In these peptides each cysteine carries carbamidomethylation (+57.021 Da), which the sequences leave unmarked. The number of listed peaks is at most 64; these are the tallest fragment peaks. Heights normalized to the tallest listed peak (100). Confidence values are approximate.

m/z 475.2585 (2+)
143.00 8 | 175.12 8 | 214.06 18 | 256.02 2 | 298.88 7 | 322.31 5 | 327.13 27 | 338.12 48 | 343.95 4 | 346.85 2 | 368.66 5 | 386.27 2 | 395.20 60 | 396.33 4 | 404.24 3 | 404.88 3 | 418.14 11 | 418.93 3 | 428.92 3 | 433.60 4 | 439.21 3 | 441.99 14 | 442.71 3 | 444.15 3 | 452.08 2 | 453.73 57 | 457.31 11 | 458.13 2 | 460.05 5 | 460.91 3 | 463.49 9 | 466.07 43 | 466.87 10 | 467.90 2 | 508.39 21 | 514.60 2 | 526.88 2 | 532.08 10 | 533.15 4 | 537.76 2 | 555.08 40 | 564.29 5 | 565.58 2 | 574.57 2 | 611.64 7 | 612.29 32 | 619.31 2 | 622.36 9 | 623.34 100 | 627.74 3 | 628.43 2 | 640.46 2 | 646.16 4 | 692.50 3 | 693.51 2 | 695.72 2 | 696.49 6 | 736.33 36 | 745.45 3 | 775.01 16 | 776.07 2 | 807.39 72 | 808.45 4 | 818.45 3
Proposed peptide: [Carbamyl]-VAIDLGYR - probable, 90%
Modified residues: carbamylation on the N-terminus; Monoisotopic mass: 948.5029 Da; Mass error: -0.5 ppm; Share of listed intensity explained: 61%; Backbone bonds with an ion: 7 of 7; Species: Mus musculus
What each peak is: 175.12 (y1); 338.12 (y2); 395.20 (y3); 508.39 (y4); 623.34 (y5); 736.33 (y6); 368.66 (y6 2+); 807.39 (y7); 143.00 (b1); 214.06 (b2); 327.13 (b3); 612.29 (b6); 466.07 (p-H2O 2+); 396.33 (y3 M+1); 808.45 (y7 M+1)

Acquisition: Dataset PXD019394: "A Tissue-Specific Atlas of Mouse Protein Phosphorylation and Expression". The sample originates from Mus musculus. Protease used: trypsin. Spectra from LTQ Orbitrap, fragmentation method CID. Fragment tolerance: 0.5 m/z.